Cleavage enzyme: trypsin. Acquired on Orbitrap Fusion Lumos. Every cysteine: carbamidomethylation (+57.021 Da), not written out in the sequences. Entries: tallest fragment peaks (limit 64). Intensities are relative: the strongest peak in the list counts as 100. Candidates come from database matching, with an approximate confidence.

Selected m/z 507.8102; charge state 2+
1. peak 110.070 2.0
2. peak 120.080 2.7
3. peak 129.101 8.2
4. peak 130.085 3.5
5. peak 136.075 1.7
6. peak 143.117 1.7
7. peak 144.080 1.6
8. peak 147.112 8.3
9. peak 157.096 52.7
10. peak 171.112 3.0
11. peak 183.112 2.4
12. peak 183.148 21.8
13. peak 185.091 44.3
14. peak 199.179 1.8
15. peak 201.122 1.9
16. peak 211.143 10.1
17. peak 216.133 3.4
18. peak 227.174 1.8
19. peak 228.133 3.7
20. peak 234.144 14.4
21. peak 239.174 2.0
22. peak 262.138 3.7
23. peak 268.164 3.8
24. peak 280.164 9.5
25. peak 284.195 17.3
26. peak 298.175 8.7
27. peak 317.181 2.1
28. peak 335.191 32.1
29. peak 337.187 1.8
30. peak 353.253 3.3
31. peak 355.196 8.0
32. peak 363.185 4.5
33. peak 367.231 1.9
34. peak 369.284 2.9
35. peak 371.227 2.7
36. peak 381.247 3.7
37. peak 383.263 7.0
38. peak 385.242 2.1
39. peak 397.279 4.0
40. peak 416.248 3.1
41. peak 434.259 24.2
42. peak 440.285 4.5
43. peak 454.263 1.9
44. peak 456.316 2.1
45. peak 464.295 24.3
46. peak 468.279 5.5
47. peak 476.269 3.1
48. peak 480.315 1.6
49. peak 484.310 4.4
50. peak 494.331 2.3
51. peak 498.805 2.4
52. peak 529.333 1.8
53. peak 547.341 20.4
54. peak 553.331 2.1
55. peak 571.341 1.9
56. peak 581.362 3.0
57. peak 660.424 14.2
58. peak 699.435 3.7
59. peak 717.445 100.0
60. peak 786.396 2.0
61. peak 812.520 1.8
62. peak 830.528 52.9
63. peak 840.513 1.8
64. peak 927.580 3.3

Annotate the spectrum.
129.10  y1-H2O
130.09  y1-NH3
143.12  LG-CO internal
147.11  y1
157.10  a2
171.11  LG internal
183.11  VT-H2O internal
183.15  PL-CO internal
185.09  b2
199.18  LI-CO internal
201.12  VT internal
211.14  PL internal
216.13  y2-H2O
227.17  LI internal
234.14  y2
268.16  PLG internal
280.16  b3-H2O
284.20  LGL internal
298.18  b3
317.18  y3-H2O
335.19  y3
337.19  b4-H2O
355.20  b4
381.25  PLGL internal
383.26  GLIV internal
397.28  LGLI internal
416.25  y4-H2O
434.26  y4
440.29  a5
464.30  y9²⁺
468.28  b5
494.33  PLGLI internal
498.81  precursor-H2O²⁺
529.33  y5-H2O
547.34  y5
581.36  b6
660.42  y6
699.44  y7-H2O
717.45  y7
812.52  y8-H2O
830.53  y8
927.58  y9

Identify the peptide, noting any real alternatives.
  SPLGLIVTSK: 99%

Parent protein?
T9SS type A sorting domain-containing protein (Fjoh_3108, A5FF99), residues 202 to 211.

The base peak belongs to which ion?
The ion at m/z 717.445 is y7, corresponding to the last 7 residues (GLIVTSK), charge 1+.

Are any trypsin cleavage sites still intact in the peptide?
No site was missed.